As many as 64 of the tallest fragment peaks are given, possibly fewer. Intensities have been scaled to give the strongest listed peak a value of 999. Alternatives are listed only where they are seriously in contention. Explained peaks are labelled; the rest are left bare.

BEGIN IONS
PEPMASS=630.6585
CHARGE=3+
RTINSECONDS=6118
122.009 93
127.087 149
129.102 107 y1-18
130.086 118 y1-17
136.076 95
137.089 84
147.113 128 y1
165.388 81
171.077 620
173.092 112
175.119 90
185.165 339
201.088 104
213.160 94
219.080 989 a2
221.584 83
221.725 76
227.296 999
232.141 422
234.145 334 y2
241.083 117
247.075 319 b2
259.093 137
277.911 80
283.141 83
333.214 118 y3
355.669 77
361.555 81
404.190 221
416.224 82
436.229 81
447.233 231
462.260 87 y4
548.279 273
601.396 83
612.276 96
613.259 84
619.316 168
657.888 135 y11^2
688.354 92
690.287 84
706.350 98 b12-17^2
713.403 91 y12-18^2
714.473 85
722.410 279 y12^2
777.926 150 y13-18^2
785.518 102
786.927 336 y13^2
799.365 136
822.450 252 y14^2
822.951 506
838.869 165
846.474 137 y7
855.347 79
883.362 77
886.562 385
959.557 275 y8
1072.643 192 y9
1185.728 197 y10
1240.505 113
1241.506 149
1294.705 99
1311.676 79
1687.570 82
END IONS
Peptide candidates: {"DMAEEELIILRDEVSK": "99%"}
Molecular formula: C80H136N20O30S | Mass error: +4.5 ppm | Matched intensity: 36% | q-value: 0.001 | Neutral mass: 1888.954 Da

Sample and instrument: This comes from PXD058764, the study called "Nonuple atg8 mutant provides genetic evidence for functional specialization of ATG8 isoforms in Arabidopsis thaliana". The analysed material came from Arabidopsis thaliana. Conditions of this sample: strain: Col-0; material: seedlings, 7-day-old; extract: streptavidin pull-down of biotinylated proteins, on-bead trypsin digest. Digestion enzyme: trypsin. These are HCD spectra acquired on Orbitrap Exploris 480.